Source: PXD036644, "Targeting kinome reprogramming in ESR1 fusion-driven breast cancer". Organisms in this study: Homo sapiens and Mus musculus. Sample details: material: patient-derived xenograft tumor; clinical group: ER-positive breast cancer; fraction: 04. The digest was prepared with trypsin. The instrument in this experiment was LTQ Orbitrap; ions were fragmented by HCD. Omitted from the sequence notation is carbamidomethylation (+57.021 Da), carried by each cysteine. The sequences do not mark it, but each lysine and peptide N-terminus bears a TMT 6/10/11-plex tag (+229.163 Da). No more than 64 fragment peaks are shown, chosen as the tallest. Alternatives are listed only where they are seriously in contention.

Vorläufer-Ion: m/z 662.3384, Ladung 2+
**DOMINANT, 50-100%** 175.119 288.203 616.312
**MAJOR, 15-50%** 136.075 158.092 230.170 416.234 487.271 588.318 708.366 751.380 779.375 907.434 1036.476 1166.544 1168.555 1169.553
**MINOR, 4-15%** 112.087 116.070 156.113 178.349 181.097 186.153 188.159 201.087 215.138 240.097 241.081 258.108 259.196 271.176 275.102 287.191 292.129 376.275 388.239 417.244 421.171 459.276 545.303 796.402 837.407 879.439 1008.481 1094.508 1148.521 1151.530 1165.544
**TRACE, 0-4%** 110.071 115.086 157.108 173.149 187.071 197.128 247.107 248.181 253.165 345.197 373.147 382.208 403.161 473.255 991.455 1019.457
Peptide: GEAEYQEIR
ID confidence: 99%
Modifications: only the fixed ones; Chemical formula: C54[13C]4H91N14[15N]O20; Share of listed intensity explained: 73%; Precursor neutral mass: 1322.662 Da; Order not shown by the fragments: none
Peak assignments: 112.087 -> immonium R-NH3, 136.075 -> immonium Y, 157.108 -> y_1-H2O+, 158.092 -> y_1-NH3+, 175.119 -> y_1+, 201.087 -> internal EA, 230.170 -> intact tag, 240.097 -> internal QE-H2O, 258.108 -> internal QE, 259.196 -> a_1+, 271.176 -> y_2-NH3+, 287.191 -> b_1+, 288.203 -> y_2+, 292.129 -> internal YQ, 388.239 -> a_2+, 403.161 -> internal EYQ-H2O, 416.234 -> b_2+, 417.244 -> y_3+, 421.171 -> internal EYQ, 459.276 -> a_3+, 487.271 -> b_3+, 545.303 -> y_4+, 588.318 -> a_4+, 616.312 -> b_4+, 708.366 -> y_5+, 751.380 -> a_5+, 779.375 -> b_5+, 837.407 -> y_6+, 879.439 -> a_6+, 907.434 -> b_6+, 1008.481 -> a_7+, 1019.457 -> b_7-NH3+, 1036.476 -> b_7+